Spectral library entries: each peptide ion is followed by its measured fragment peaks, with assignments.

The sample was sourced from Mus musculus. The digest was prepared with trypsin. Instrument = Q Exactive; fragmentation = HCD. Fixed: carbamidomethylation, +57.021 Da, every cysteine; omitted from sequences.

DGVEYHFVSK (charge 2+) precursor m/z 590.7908
84.04(99) [Imm-E-H2O]
84.08(325) [Imm-K-NH3]
86.10(999)
87.06(76)
88.04(68) [a1]
92.16(51)
92.17(62)
101.07(227)
102.06(146) [Imm-E]
104.05(96)
110.07(515) [Imm-H]
120.08(229) [Imm-F]
128.11(75)
129.07(41)
129.10(447) [y1-H2O]
130.09(247) [y1-NH3]
131.12(94)
133.04(48)
136.08(234) [Imm-Y]
143.12(140)
145.06(43) [a2]
147.11(394) [y1]
155.12(41)
157.10(65)
157.13(40)
171.11(86)
173.06(117) [b2]
173.13(237)
175.12(127)
182.13(60)
183.11(163)
187.07(69)
187.14(104)
197.13(42)
200.14(70)
201.12(206)
214.16(73)
215.14(51)
225.12(54)
226.12(94)
234.15(201) [y2]
242.15(82)
243.11(39)
244.13(100) [a3]
244.17(79)
248.16(126)
249.16(63)
258.11(124)
260.20(41)
265.12(36)
272.13(144) [b3]
285.14(37)
286.14(36)
294.12(53)
296.20(58)
301.13(53)
311.17(45)
333.21(46) [y3]
361.20(56)
379.21(185)
381.21(39)
384.20(37) [internal HFV]
430.17(61) [internal EYH]
446.22(50) [y7-H2O^2]
461.75(52)
470.75(239)
480.28(104) [y4]
497.16(37)
504.76(50) [y8^2]
537.32(39)
543.08(36)
556.28(46)
560.32(48)
577.24(37) [internal EYHF]
582.28(55) [precursor-NH3^2]
582.80(37)
617.34(70) [y5]
637.32(37)
637.82(38)
661.37(80)
676.32(51)
691.34(53)
693.34(43)
701.30(39) [b6]
740.35(37)
780.41(140) [y6]
803.44(318)
824.43(100)
835.41(59)
848.37(47) [b7]
865.44(82)
908.45(36)
909.45(128) [y7]
920.44(39)
922.47(39)
934.48(48)
937.45(40)
940.48(101)
978.52(81)
979.52(95)
Certainty: near certain, 99%

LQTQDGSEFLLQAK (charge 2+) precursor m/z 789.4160
110.07(108)
120.08(252) [Imm-F]
129.10(239) [y1-H2O]
130.09(107) [y1-NH3]
131.12(297)
136.08(95)
136.56(67)
147.11(177) [y1]
157.13(88)
159.08(73)
175.12(167)
185.13(120)
191.12(105)
199.18(506)
201.12(77) [y2-NH3]
214.16(88) [a2]
218.15(210) [y2]
219.11(242)
225.12(208) [b2-NH3]
226.20(89)
227.18(143)
228.13(138)
230.11(168)
240.13(109)
242.15(651) [b2]
244.09(166)
276.16(111)
284.20(177)
300.16(124)
325.19(162) [b3-H2O]
326.17(133) [b3-NH3]
329.18(161) [y3-NH3]
343.20(137) [b3]
345.14(114) [internal TQD]
346.21(163) [y3]
357.18(95)
370.96(99)
459.29(192) [y4]
472.28(951)
559.46(115)
687.12(108)
714.86(130)
796.46(999)
819.38(162)
946.52(144)
992.54(172) [y9]
1036.53(175)
1107.56(486)
1219.60(159)
1336.68(410) [y12]
1349.61(221)
1350.63(375)
Certainty: near certain, 99%